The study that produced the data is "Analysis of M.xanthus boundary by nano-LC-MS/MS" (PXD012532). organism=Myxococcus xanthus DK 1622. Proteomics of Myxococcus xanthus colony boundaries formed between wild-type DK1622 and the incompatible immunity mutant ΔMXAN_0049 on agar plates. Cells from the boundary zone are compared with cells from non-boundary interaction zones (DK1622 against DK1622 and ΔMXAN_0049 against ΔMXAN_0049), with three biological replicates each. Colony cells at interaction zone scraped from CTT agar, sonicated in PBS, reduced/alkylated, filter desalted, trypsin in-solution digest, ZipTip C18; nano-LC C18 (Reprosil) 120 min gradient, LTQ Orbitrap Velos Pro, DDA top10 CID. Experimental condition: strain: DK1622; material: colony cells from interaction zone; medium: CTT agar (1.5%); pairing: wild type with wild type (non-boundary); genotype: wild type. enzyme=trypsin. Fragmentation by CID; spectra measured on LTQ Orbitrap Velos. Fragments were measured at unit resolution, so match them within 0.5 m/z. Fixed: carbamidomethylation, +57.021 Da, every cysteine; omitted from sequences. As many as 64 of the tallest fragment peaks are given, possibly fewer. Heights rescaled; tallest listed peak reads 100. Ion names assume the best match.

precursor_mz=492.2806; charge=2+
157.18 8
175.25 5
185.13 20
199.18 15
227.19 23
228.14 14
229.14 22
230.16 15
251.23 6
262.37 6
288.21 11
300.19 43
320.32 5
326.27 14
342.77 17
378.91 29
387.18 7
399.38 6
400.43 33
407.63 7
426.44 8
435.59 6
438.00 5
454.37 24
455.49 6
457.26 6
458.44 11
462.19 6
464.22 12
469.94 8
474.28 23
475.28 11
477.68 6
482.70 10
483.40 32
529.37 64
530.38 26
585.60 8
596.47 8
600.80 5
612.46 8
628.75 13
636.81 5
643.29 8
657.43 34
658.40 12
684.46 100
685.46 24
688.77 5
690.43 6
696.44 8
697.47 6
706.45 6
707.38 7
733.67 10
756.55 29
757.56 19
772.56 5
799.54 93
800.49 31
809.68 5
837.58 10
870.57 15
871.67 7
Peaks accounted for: 175.25 = y1 +R | 288.21 = y2 +I | 458.44 = y4 +GI | 684.46 = y6 +PE | 342.77 = y6++ | 799.54 = y7 +D | 400.43 = y7++ | 870.57 = y8 +A | 185.13 = b2 +IA | 300.19 = b3 +D | 696.44 = b7 | 157.18 = a2 or y1-H2O | 483.40 = parent-H2O++ | 685.46 = y6 13C | 800.49 = y7 13C | 871.67 = y8 13C
Putative peptide: IADPEGIIR
Probability: 99%
PTMs: none | Calculated mass: 982.5447 Da | Error: +1.9 ppm | Intensity explained: 43% | Cleavages seen: 6 of 8 | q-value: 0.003 | Protein match: Alkyl hydroperoxide reductase C (ahpC, Q1DC07) | Protein positions: 128-136 | Species: Myxococcus xanthus | Neutral mass: 982.547 Da | Termini: one end was not made by the enzyme